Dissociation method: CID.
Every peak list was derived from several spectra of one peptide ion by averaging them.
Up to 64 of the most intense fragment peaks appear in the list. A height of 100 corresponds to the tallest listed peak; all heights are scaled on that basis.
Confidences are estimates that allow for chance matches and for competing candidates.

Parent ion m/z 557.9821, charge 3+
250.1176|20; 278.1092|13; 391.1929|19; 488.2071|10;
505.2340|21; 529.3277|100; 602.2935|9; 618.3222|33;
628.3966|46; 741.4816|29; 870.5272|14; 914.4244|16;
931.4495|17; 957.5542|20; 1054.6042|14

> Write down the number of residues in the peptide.
The peptide has 15 residues.

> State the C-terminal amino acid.
K (lysine).

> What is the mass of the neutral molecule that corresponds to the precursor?
Result 1670.924 Da; calc: (m/z − 1.00728) × 3.

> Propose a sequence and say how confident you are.
NYLNLPSEIVPATLK 99%

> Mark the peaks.
y5: 529.3277
y6: 628.3966
b5: 618.3222
y7: 741.4816
b4: 505.2340
y9: 957.5542
a2: 250.1176
b3: 391.1929
b8: 931.4495
b8-NH3: 914.4244
y8: 870.5272
y10: 1054.6042
b2: 278.1092
b4-NH3: 488.2071

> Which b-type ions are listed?
b2, b3, b4, b5 and b8.

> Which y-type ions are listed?
y5, y6, y7, y8, y9 and y10.

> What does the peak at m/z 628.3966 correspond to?
At m/z 628.3966 the ion is y6, which denotes the last 6 residues (VPATLK), charge 1+.

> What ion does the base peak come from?
Peak at m/z 529.3277, assigned y5: the last 5 residues (PATLK), charge 1+.